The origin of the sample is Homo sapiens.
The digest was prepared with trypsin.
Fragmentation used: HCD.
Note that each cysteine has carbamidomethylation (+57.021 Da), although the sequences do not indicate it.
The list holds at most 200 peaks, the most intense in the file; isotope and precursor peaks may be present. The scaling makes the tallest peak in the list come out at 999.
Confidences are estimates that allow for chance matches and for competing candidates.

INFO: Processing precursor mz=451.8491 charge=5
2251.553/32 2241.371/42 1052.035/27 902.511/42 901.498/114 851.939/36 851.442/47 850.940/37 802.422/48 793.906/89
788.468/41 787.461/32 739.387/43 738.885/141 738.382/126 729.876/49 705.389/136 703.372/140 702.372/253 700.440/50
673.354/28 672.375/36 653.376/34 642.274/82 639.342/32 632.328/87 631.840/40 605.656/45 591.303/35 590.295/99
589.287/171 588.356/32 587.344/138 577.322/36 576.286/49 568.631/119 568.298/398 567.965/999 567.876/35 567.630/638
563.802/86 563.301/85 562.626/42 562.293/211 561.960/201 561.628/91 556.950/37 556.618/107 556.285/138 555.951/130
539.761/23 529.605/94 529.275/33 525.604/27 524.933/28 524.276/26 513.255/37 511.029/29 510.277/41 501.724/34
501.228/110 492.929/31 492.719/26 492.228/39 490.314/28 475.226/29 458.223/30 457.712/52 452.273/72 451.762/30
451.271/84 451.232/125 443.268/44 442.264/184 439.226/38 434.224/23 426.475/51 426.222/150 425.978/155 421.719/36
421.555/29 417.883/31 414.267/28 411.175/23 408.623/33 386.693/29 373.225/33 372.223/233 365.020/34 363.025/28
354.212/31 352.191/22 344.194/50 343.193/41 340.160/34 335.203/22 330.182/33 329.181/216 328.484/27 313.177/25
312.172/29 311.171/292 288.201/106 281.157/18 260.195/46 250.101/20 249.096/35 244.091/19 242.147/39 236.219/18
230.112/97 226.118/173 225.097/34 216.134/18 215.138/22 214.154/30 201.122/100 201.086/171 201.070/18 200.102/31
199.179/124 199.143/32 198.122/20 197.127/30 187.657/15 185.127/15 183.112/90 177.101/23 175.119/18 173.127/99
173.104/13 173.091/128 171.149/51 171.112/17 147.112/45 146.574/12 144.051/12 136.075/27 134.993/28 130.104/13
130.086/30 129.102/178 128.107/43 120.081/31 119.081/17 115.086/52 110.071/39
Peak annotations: 147.112 y1 +K, 372.223 y3 +PQ, 587.344 y5 +SK, 700.440 y6 +I, 787.461 y7 +S, 901.498 y8 +N, 631.840 y11^2 +HSH, 421.555 y11^3, 738.382 y13^2 +NV, 802.422 y14^2 +Q, 850.940 y15^2 +P, 567.630 y15^3, 201.122 b2 +VT, 329.181 b3 +Q, 442.264 b4 +L, 129.102 y1-H2O, 130.086 y1-NH3, 354.212 y3-H2O, 242.147 y4-NH3^2, 729.876 y13-NH3^2, 793.906 y14-NH3^2, 183.112 b2-H2O, 311.171 b3-H2O, 173.127 a2, 414.267 a4, 340.160 PQN internal, 343.193 TQL internal, 439.226 PQNV internal, 576.286 PQNVH internal, 110.071 imm H, 130.104 y1-H2O iso1, 312.172 b3-H2O iso1, 330.182 b3 iso1, 373.225 y3 iso1, 443.268 b4 iso1, 567.965 y15^3 iso1, 568.298 y15^3 iso2, 568.631 y15^3 iso3, 738.885 y13^2 iso1, 739.387 y13^2 iso2, 851.442 y15^2 iso1, 851.939 y15^2 iso2
Putative peptide: VTQLLPQNVHSHNSISKPQK, probability 0.99
PTMs: none; Share of listed intensity explained: 46%; Bond coverage: 13 of 19; From protein: Transcription termination factor 2 (TTF2, Q9UNY4); Organism: Homo sapiens; Observed mass: 2254.209 Da